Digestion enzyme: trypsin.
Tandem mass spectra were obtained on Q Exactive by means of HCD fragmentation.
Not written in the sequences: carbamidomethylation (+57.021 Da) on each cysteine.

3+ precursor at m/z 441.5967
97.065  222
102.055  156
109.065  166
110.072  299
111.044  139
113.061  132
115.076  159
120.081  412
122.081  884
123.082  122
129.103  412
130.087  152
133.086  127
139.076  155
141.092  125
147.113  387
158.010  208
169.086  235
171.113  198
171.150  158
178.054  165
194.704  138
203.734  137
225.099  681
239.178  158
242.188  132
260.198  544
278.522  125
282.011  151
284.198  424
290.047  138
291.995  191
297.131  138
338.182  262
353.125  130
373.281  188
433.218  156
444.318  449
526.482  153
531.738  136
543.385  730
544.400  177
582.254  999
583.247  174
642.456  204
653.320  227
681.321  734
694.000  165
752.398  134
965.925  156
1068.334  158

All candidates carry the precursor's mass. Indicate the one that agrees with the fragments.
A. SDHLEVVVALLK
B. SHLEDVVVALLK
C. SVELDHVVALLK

Best fit: B
Matches (b and y ions) = 8 for A, 10 for B and 7 for C.

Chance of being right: 0.99
Interpreted peaks:
| m/z | ion |
|---|---|
| 147.11 | y1 |
| 260.20 | y2 |
| 373.28 | y3 |
| 444.32 | y4 |
| 543.39 | y5 |
| 642.46 | y6 |
| 225.10 | b2 |
| 338.18 | b3 |
| 582.25 | b5 |
| 681.32 | b6 |
| 129.10 | y1-H2O |
| 130.09 | y1-NH3 |
| 242.19 | y2-H2O |
| 171.11 | int. VA |
| 284.20 | int. VAL |
| 102.06 | imm(E) |
| 110.07 | imm(H) |